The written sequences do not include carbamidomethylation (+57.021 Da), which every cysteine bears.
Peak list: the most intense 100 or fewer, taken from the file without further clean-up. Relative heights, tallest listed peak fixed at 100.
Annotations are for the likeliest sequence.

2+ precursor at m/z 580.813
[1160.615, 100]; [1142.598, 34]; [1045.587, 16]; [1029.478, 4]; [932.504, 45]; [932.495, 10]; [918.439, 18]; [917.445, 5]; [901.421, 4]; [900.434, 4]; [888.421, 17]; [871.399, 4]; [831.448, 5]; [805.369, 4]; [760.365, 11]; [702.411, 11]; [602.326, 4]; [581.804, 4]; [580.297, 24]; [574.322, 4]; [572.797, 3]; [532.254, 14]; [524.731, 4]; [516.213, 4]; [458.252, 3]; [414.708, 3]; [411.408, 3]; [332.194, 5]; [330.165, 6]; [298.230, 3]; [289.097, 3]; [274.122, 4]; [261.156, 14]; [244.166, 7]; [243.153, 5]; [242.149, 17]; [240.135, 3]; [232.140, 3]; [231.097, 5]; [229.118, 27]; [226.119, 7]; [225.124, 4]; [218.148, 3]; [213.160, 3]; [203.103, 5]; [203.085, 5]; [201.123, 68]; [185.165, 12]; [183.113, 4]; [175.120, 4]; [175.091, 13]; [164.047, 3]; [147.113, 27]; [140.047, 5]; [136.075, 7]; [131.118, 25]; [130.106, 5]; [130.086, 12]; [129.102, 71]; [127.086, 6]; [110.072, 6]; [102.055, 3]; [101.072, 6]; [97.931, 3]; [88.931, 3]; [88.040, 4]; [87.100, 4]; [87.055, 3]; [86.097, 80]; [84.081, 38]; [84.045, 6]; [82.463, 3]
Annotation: 147.113 y1, 261.156 y2, 332.194 y3, 574.322 y5, 702.411 y6, 831.448 y7, 932.504 y8, 1045.587 y9, 229.118 b2, 330.165 b3, 129.102 y1-18, 130.086 y1-17, 88.040 a1, 201.123 a2, 1160.615 precursor, 84.045 immonium E-18, 84.081 immonium K-17, 86.097 immonium L/I, 87.055 immonium N, 102.055 immonium E, 87.100 immonium L/I+i, 130.106 y1-18+i
Top candidate: DLTEKELANK
P(correct): 0.99
Alternative assignments: none
Mods: none
Species: Nematostella vectensis
Order not shown by the fragments: E6-L7

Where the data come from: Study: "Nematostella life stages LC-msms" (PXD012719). The sample was sourced from Nematostella vectensis. The peptides come from proteins digested with trypsin. MS instrument: Q Exactive. Fragment m/z values are singly charged equivalents where a charge could be assigned, and as recorded otherwise.